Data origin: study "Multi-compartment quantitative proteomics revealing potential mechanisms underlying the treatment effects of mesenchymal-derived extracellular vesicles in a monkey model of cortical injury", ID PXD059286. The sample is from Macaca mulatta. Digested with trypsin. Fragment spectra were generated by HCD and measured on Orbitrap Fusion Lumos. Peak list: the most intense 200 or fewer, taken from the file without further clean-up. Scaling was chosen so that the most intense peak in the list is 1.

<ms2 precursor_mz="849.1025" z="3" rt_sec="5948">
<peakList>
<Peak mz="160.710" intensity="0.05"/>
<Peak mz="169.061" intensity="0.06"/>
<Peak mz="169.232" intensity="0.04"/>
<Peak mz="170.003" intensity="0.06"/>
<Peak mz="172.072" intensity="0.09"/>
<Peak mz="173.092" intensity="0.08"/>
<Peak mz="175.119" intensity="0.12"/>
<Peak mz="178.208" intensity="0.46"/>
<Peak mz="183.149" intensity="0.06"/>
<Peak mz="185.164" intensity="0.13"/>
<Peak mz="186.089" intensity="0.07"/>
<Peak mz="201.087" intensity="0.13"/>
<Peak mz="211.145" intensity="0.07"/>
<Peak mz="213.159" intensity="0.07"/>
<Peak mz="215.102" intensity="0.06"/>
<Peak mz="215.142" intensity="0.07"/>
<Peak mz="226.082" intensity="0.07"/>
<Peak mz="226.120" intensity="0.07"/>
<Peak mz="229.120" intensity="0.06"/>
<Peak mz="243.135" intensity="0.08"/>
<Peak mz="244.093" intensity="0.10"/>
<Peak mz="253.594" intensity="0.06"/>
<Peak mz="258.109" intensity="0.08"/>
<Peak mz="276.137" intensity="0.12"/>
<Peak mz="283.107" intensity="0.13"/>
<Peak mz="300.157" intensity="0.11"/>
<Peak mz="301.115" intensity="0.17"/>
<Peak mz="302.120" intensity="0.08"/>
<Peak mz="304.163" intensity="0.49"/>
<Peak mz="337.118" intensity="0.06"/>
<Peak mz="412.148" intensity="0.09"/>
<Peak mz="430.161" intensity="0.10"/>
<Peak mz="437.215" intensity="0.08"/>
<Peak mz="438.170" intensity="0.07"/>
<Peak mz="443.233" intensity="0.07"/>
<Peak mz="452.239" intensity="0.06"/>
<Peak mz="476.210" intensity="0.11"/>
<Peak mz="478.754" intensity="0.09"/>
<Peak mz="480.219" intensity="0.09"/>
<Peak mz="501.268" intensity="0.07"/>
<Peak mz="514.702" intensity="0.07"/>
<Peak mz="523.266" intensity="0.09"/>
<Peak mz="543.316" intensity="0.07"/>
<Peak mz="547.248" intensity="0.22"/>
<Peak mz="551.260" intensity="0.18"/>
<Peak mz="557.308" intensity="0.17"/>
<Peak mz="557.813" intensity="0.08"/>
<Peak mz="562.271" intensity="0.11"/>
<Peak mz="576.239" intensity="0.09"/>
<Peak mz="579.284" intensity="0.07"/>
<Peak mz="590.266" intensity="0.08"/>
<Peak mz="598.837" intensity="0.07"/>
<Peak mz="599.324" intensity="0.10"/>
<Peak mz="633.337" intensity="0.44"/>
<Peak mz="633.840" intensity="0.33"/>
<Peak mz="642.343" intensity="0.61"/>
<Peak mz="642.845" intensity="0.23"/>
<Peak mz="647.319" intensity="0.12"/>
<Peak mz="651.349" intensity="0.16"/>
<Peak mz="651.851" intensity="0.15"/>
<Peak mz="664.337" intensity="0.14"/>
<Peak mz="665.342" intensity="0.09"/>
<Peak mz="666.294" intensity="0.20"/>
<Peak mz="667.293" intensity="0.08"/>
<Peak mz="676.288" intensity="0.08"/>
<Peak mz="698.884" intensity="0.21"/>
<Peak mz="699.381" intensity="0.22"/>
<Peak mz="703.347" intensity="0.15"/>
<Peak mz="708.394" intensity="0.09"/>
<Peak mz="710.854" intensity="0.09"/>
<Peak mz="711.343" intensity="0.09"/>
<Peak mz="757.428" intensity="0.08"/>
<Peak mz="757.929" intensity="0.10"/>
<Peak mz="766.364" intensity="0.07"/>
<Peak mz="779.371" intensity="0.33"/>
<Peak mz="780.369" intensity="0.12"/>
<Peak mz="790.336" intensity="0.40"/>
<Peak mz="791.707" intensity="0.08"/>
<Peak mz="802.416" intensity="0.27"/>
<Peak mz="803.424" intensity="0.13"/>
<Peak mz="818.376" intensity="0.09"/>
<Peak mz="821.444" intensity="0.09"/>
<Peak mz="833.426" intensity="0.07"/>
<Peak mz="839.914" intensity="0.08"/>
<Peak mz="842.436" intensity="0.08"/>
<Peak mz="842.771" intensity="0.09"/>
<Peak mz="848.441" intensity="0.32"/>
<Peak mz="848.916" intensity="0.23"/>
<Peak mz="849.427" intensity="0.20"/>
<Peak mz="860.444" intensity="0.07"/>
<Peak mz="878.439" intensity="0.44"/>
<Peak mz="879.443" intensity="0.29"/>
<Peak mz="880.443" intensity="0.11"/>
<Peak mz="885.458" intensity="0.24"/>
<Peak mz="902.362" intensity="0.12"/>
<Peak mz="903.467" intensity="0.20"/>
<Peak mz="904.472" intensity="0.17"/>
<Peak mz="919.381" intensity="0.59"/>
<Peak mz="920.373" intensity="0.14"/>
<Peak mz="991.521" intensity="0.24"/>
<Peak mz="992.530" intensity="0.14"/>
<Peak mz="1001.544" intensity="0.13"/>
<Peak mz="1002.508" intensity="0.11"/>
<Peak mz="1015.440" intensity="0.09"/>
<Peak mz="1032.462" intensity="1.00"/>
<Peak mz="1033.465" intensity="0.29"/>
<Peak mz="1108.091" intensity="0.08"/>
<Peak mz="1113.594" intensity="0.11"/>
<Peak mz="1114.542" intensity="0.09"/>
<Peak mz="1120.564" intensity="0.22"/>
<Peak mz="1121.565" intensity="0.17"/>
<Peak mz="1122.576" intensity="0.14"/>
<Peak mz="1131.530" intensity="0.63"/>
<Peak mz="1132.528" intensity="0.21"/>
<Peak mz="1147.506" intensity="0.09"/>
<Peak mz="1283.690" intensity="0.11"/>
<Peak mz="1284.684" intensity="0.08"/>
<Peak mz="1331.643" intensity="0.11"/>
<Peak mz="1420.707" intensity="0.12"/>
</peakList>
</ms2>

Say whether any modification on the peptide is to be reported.
No reportable modification.

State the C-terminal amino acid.
Arginine, i.e. R.

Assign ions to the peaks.
y1+ +R at 175.119 | y2+ +E at 304.163 | y4+ +GD at 476.210 | y5+ +A at 547.248 | y6+ +E at 676.288 | y7+ +N at 790.336 | y8+ +E at 919.381 | y9+ +I at 1032.462 | y10+ +V at 1131.530 | y12+ +SL at 1331.643 | b5+ at 590.266 | b6+ +I at 703.347 | b7+ +V at 802.416 | b8+ +T at 903.467 | b8++ at 452.239 | b10+ +PL at 1113.594 | b10++ at 557.308 | b12++ +TS at 651.349 | b14++ +LV at 757.428 | y8-NH3+ at 902.362 | y9-NH3+ at 1015.440 | b8-H2O+ at 885.458 | b8-H2O++ at 443.233 | b11-H2O++ at 598.837 | b12-H2O+ at 1283.690 | b12-H2O++ at 642.343 | b13-H2O++ at 698.884 | b18-NH3++ at 991.521 | a5+ at 562.271 | int. EA-CO at 173.092 | int. PL-CO at 183.149 | int. IV-CO at 185.164 | int. EA at 201.087 | int. PL at 211.145 | int. IV at 213.159 | int. LT at 215.142 | int. EN-H2O at 226.082 | int. LD at 229.120 | int. IE at 243.135 | int. EN at 244.093 | int. EAG at 258.109 | b10++ M+1 at 557.813 | b12-H2O++ M+1 at 642.845 | b12++ M+1 at 651.851 | b13-H2O++ M+1 at 699.381 | b14++ M+1 at 757.929 | b7+ M+1 at 803.424 | b8+ M+1 at 904.472 | y9+ M+1 at 1033.465 | y10+ M+1 at 1132.528 | b12-H2O+ M+1 at 1284.684

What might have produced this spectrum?
SLDHHIVTPLTSLVIENEAGDER (near certain)

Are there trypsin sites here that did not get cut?
No.

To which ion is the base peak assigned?
m/z 1032.462 is y9+: the last 9 residues (IENEAGDER), charge 1+.

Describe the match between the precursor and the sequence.
The error is +1.4 ppm, given a calculated m/z of 849.1013.